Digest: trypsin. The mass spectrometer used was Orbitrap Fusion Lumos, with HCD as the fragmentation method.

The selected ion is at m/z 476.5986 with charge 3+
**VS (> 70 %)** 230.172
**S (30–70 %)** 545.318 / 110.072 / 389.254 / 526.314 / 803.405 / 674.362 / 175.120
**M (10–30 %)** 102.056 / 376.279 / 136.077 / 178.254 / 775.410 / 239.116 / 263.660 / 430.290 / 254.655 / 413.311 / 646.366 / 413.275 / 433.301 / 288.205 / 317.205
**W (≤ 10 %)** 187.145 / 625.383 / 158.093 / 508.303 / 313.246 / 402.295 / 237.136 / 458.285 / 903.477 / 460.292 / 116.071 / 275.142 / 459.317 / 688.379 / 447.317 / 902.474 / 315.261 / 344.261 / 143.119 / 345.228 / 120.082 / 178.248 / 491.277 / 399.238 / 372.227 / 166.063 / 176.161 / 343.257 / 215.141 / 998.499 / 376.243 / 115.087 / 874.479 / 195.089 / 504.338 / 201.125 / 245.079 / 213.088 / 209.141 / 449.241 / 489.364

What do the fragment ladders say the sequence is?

The precursor at m/z 476.5986, charge 3+, has a neutral mass of 1426.774 Da.

From a start of water plus a proton (19.018), the y ions read from the C-terminal end:
y1 175.120: +156.102 = R
y2 288.205: +113.085 = L/I
y3 389.254: +101.049 = T
y4 526.314: +137.060 = H
y5 625.383: +99.069 = V
y(n) 998.499: +373.116 = residues left unassigned
MH+ minus the last y ion: 429.28 = possibly L/I + S, or T + V, after taking off the terminal +229.16

Starting from a proton (1.007), the b series reads from the N-terminus:
b1 317.205: +316.198 = S with the terminal +229.16
b2 430.290: +113.085 = L/I
b3 545.318: +115.028 = D
b4 674.362: +129.044 = E
b5 803.405: +129.043 = E
b6 902.474: +99.069 = V

The peptide that matches is [TMT6plex]-SLDEEVHTLR, with a calculated mass of 1426.762 Da. The ladders do not distinguish L from I.

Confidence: 99%
Interpreted peaks:
E immonium	102.056
H immonium	110.072
y1-NH3+	158.093
y1+	175.120
int(TL-CO)	187.145
int(VH-CO)	209.141
int(TL)	215.141
tag ion	230.172
int(VH)	237.136
int(HT)	239.116
int(DE)	245.079
y4-H2O++	254.655
y4++	263.660
y2+	288.205
b1+	317.205
y3-NH3+	372.227
y3+	389.254
a2+	402.295
b2+	430.290
y4-H2O+	508.303
y4+	526.314
b3+	545.318
y5+	625.383
a4+	646.366
b4+	674.362
a5+	775.410
b5+	803.405
a6+	874.479
b6+	902.474
b6+ isotope	903.477
y8+	998.499